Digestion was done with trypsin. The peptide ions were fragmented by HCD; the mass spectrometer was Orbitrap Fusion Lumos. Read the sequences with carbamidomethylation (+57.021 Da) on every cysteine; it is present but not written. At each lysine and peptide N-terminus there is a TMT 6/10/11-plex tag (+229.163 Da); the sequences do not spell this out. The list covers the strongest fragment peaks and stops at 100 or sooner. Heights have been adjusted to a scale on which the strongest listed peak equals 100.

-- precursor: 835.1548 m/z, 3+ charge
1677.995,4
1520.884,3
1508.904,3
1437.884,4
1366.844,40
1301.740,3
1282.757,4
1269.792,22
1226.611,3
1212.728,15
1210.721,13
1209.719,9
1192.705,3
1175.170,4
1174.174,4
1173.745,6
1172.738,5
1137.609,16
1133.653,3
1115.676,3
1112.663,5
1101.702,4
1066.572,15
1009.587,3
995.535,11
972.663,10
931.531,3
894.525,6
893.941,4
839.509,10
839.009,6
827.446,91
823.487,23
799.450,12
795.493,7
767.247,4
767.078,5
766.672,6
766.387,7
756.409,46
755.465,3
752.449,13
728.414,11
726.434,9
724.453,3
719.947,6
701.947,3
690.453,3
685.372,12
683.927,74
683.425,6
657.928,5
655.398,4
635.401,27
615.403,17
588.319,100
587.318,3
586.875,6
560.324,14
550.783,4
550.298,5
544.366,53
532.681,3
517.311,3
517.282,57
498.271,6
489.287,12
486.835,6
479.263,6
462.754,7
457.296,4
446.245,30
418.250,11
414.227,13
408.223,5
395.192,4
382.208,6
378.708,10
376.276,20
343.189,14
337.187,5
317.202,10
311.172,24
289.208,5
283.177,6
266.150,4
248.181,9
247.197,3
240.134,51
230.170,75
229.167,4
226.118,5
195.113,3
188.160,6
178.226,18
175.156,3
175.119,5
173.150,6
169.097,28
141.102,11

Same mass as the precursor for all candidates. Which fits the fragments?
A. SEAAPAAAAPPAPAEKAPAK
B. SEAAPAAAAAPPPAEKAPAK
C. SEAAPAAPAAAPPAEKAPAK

C, that is, SEAAPAAPAAAPPAEKAPAK.

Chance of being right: 99%
Fragment ions:
376.276 y1 +K
544.366 y3 +PA
615.403 y4 +A
972.663 y5 +K
486.835 y5(2+)
1101.702 y6 +E
1172.738 y7 +A
586.875 y7(2+)
1269.792 y8 +P
635.401 y8(2+)
1366.844 y9 +P
683.927 y9(2+)
1437.884 y10 +A
839.009 y13(2+) +PAA
317.202 b1 +S
446.245 b2 +E
517.282 b3 +A
588.319 b4 +A
685.372 b5 +P
756.409 b6 +A
827.446 b7 +A
995.535 b9 +PA
1066.572 b10 +A
1137.609 b11 +A
289.208 a1
418.250 a2
489.287 a3
560.324 a4
728.414 a6
799.450 a7
141.102 int. AP-CO
169.097 int. AP
195.113 int. PP
240.134 int. AAP
266.150 int. APP
311.172 int. AAPA
337.187 int. PAAP
395.192 int. PPAE
408.223 int. PAAPA
479.263 int. PAAPAA
655.398 int. PAEK
726.434 int. PAEKA
752.449 int. PPAEK
823.487 int. PPAEKA
230.170 intact tag
839.509 y13(2+)+i
1173.745 y7+i